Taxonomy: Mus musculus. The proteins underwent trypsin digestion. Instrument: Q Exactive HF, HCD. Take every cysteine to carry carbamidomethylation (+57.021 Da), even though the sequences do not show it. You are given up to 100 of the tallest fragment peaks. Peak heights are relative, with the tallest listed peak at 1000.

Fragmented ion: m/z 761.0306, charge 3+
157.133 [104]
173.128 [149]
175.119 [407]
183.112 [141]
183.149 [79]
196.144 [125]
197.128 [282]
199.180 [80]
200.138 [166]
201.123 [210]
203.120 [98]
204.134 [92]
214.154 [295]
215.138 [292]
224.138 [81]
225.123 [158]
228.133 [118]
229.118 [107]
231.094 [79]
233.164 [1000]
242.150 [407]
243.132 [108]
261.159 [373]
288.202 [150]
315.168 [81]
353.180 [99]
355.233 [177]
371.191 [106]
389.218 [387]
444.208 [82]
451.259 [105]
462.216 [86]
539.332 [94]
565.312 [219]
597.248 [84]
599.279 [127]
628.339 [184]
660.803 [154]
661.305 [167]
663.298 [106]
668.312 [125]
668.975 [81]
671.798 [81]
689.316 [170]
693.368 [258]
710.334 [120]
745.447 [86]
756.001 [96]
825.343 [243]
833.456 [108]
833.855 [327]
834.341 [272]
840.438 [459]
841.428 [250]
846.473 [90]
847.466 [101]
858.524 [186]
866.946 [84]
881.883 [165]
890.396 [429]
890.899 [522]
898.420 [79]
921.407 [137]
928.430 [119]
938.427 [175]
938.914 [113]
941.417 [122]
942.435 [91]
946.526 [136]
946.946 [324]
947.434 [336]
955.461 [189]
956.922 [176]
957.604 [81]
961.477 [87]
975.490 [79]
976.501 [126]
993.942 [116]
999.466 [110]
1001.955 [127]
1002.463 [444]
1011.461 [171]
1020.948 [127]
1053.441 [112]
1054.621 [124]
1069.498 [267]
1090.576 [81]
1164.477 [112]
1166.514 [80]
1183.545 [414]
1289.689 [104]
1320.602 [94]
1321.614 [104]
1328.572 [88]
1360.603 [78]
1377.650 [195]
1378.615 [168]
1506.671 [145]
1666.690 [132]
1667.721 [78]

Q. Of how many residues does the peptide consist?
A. It contains 18 residues.

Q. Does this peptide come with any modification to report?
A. No.

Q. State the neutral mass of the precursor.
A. In daltons, 2280.070, from (m/z − 1.00728) × 3.

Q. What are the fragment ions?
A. 175.119 is y(1) +R, 288.202 is y(2) +L, 451.259 is y(3) +Y, 565.312 is y(4) +N, 693.368 is y(5) +Q, 840.438 is y(6) +F, 955.461 is y(7) +D, 1069.498 is y(8) +N, 1183.545 is y(9) +N, 1320.602 is y(10) +H, 660.803 is y(10)++, 689.316 is y(11)++ +G, 1506.671 is y(12) +E, 1666.690 is y(13) +C, 833.855 is y(13)++, 890.396 is y(14)++ +L, 946.946 is y(15)++ +L, 261.159 is b(2) +FL, 389.218 is b(3) +Q, 961.477 is b(8), 938.427 is y(7)-NH3, 1166.514 is y(9)-NH3, 1360.603 is y(11)-NH3, 825.343 is y(13)-NH3++, 881.883 is y(14)-NH3++, 1001.955 is y(16)-H2O++, 1002.463 is y(16)-NH3++, 233.164 is a(2), 214.154 is int. LQ-CO, 242.150 is int. LQ, 355.233 is int. LQL, 661.305 is y(10)++ 13C, 890.899 is y(14)++ 13C, 1321.614 is y(10) 13C

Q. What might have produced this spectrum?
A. FLQLLCEGHNNDFQNYLR
Est. probability: 99%

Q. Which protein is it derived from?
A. Ryanodine receptor 1 (Ryr1, E9PZQ0), residues 3890 to 3907.

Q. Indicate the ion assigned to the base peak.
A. The peak at m/z 233.164 comes from a(2), that is, the first 2 residues (FL), charge 1+, minus CO.

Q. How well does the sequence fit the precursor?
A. Using the theoretical m/z of 761.0321, one obtains an error of -2.0 ppm.

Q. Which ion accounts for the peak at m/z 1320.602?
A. It is y(10) at m/z 1320.602: the last 10 residues (HNNDFQNYLR), charge 1+.